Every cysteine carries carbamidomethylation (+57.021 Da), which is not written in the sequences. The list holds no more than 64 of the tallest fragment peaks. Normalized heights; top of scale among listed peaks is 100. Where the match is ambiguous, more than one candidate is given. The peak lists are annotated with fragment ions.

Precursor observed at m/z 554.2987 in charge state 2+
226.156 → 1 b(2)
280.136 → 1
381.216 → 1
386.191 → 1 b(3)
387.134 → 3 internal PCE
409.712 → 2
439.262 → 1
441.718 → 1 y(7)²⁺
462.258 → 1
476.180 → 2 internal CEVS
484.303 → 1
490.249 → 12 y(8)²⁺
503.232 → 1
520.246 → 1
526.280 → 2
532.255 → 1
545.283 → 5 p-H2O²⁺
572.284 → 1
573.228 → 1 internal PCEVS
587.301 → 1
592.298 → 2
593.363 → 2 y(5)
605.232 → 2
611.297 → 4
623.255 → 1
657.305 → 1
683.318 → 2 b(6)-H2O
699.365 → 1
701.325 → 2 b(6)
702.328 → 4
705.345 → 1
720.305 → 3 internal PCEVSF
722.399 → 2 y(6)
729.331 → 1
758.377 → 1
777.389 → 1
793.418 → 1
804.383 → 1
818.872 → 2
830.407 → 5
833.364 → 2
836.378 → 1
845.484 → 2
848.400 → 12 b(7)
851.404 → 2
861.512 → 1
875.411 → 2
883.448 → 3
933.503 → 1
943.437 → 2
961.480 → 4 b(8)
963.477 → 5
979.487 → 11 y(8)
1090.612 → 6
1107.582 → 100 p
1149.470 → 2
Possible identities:
  KPCEVSFIK 99%
PTMs: only the fixed ones
Intensity explained: 69%
Backbone bonds with an ion: 7 of 8
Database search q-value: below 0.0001
Species: Flavobacterium johnsoniae
Neutral mass: 1106.583 Da
Stretches of unproven order: V5-S6

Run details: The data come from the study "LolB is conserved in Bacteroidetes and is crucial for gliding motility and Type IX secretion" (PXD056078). The specimen is from Flavobacterium johnsoniae. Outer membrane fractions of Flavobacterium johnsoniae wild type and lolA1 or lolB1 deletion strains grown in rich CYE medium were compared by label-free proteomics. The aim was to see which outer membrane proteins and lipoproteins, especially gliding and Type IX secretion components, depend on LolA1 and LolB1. The peptides come from proteins digested with trypsin. Instrument for these spectra: timsTOF Pro.